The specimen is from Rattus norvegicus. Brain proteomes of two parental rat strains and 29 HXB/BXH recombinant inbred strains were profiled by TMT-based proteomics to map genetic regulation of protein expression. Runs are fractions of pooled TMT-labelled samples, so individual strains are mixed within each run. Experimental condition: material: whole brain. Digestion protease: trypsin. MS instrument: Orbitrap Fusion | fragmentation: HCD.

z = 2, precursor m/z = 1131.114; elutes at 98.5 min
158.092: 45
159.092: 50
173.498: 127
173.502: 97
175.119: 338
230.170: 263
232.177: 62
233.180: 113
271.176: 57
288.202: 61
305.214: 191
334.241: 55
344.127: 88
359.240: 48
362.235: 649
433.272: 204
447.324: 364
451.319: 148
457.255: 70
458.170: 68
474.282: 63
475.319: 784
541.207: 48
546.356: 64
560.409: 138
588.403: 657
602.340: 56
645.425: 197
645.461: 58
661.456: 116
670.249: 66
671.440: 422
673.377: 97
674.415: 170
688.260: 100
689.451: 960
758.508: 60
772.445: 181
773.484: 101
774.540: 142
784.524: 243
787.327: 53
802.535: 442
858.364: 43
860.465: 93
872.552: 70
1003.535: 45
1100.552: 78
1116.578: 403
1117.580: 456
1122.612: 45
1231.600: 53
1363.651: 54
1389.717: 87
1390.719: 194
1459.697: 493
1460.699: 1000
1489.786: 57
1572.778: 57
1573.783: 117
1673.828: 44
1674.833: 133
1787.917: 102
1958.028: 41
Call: (+304.21)-GLLTIPMDNTEVAQWLR (99%)
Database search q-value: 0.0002
Taxon: Rattus norvegicus
Precursor neutral mass: 2260.213 Da
Annotation: 158.092 is y1-NH3 | 159.092 is immonium W | 175.119 is y1 | 271.176 is y2-NH3 | 288.202 is y2 | 305.214 is intact tag | 334.241 is a1 | 344.127 is internal PMD | 362.235 is b1 | 447.324 is a2 | 457.255 is y3-NH3 | 458.170 is internal PMDN | 474.282 is y3 | 475.319 is b2 | 560.409 is a3 | 588.403 is b3 | 602.340 is y4 | 661.456 is a4 | 671.440 is b4-H2O | 673.377 is y5 | 688.260 is internal PMDNTE | 689.451 is b4 | 772.445 is y6 | 774.540 is a5 | 784.524 is b5-H2O | 802.535 is b5 | 1116.578 is y9 | 1117.580 is y9 isotope | 1122.612 is p-NH3++ | 1231.600 is y10 | 1459.697 is y12 | 1489.786 is b11 | 1572.778 is y13 | 1673.828 is y14